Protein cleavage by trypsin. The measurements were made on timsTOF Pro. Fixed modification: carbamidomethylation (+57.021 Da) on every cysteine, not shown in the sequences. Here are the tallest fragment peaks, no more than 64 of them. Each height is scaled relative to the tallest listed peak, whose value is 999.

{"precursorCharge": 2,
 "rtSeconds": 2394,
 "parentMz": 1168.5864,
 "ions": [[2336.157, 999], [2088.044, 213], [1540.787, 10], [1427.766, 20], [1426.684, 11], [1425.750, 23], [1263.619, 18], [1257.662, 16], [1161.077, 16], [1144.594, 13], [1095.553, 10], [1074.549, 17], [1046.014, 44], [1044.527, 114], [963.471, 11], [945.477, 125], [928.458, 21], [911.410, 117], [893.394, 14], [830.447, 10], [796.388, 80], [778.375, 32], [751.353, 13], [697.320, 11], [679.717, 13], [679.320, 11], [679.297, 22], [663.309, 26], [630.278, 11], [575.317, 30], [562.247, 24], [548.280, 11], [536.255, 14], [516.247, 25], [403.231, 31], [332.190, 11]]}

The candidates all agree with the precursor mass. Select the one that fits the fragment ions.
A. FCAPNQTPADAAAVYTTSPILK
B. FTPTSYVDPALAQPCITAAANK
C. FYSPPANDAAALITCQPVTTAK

Answer: B

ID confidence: very high, 99%
Fragment assignments: 332.190 y3, 403.231 y4, 516.247 b5-H2O, 575.317 y6, 697.320 b6, 778.375 b7-H2O, 796.388 b7, 893.394 b8-H2O, 911.410 b8, 928.458 y9-NH3, 945.477 y9, 1044.527 y20²⁺, 1144.594 y11, 1257.662 y12, 1263.619 b12, 1425.750 y14, 1540.787 y15, 2088.044 y20, 2336.157 parent